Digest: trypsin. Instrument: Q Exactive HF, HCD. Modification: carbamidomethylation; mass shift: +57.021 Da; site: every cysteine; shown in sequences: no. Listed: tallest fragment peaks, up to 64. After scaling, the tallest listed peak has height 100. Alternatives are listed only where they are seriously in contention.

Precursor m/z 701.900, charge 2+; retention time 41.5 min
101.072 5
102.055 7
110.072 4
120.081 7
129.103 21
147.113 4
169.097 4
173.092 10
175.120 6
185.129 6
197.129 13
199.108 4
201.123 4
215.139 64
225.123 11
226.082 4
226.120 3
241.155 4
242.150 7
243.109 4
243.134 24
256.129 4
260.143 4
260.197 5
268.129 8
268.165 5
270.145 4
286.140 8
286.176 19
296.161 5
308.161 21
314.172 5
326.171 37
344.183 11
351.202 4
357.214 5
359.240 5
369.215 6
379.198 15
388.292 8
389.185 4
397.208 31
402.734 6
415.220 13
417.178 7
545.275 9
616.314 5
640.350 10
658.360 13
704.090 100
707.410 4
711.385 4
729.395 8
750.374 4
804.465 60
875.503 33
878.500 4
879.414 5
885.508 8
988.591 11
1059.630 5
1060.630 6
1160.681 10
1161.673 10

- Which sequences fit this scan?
    EITALAPSTMKIK | 99%

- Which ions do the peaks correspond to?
  147.113 [y1 +K] | 260.197 [y2 +I] | 388.292 [y3 +K] | 707.410 [y6 +STM] | 804.465 [y7 +P] | 402.734 [y7²⁺] | 875.503 [y8 +A] | 988.591 [y9 +L] | 1059.630 [y10 +A] | 1160.681 [y11 +T] | 243.134 [b2 +EI] | 344.183 [b3 +T] | 415.220 [b4 +A] | 129.103 [y1-H2O] | 225.123 [b2-H2O] | 326.171 [b3-H2O] | 397.208 [b4-H2O] | 102.055 [a1] | 215.139 [a2] | 169.097 [internal AP] | 173.092 [internal TA] | 185.129 [internal AL] | 256.129 [internal APS] | 260.143 [internal MK] | 268.129 [internal PST-H2O] | 268.165 [internal ITA-H2O] | 286.140 [internal PST] | 286.176 [internal ITA] | 357.214 [internal TALA] | 369.215 [internal LAPS] | 417.178 [internal PSTM] | 545.275 [internal PSTMK] | 658.360 [internal PSTMKI] | 1060.630 [y10 13C]

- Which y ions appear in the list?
  y1, y2, y3, y6, y7, y8, y9, y10 and y11.